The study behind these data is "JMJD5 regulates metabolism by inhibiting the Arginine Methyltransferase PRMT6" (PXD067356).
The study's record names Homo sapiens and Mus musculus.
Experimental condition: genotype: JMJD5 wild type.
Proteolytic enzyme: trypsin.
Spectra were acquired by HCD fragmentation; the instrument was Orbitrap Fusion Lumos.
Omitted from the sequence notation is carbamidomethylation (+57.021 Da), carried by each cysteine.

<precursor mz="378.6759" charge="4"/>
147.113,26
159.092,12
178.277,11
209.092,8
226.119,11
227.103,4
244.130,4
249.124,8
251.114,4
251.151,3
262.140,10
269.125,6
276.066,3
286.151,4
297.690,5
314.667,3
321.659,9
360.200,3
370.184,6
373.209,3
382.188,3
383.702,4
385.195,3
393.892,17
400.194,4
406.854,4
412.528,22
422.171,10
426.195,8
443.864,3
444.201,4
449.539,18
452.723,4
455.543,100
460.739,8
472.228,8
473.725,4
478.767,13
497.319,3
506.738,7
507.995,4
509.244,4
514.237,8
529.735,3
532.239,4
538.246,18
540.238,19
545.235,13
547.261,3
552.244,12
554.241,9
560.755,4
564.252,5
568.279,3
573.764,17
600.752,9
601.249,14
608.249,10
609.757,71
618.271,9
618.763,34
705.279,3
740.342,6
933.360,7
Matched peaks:
y1 147.113
immonium W 159.092
y2-H2O 244.130
a2 249.124
y2 262.140
RGGN internal 385.195
ERGG internal 400.194
y10+++ 412.528
y3 422.171
y6++ 426.195
b8++ 452.723
y11+++ 455.543
b4-H2O 472.228
y9++ 540.238
b5 547.261
y4 608.249
Assignment: FERGGNSRWCDK
Confidence: 0.99
Calculated monoisotopic mass: 1510.6735 Da
Error: +0.6 ppm
Intensity explained: 37%
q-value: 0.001
Observed mass: 1510.674 Da
Order not fixed by the main ion series: S7-R8